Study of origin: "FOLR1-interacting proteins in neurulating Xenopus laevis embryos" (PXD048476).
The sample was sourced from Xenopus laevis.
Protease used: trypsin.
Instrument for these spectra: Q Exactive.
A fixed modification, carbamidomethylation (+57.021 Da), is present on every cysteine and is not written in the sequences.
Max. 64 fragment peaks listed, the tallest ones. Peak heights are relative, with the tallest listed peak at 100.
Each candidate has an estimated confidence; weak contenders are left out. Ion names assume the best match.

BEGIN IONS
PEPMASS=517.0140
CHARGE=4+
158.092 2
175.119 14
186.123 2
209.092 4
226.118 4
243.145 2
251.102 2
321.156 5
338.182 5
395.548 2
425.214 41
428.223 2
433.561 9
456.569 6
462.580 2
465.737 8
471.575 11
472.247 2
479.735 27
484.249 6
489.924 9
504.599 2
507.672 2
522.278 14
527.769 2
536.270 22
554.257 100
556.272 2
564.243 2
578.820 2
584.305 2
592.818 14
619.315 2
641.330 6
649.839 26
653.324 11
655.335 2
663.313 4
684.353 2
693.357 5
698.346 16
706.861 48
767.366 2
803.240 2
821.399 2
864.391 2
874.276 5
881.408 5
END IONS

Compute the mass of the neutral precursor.
By the relation M = (m/z − 1.00728) × 4, M is 2064.027 Da.

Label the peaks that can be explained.
175.119 = y1+ +R; 338.182 = y2+ +Y; 425.214 = y3+ +S; 554.257 = y4+ +E; 653.324 = y5+ +V; 767.366 = y6+ +N; 881.408 = y7+ +N; 243.145 = b2+ +NK; 428.223 = b4+ +NA; 821.399 = b7+ +QHQ; 479.735 = b8++ +H; 536.270 = b9++ +I; 592.818 = b10++ +L; 395.548 = b10+++; 649.839 = b11++ +N; 433.561 = b11+++; 706.861 = b12++ +N; 471.575 = b12+++; 504.599 = b13+++ +V; 158.092 = y1-NH3+; 321.156 = y2-NH3+; 864.391 = y7-NH3+; 226.118 = b2-NH3+; 584.305 = b10-NH3++; 641.330 = b11-NH3++; 698.346 = b12-NH3++; 251.102 = internal SY

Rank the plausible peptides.
NKNAQHQHILNNVESYR (very high)

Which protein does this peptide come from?
Vitellogenin B1 (vtg b1, Q7SZF6), residues 971 to 987 (not unique: other genes encoding it, 1).

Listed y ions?
y1, y2, y3, y4, y5, y6 and y7.

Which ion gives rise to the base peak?
That peak, m/z 554.257, is y4+: the last 4 residues (ESYR), charge 1+.

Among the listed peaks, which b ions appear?
b2, b4, b7, b8, b9, b10, b11, b12 and b13.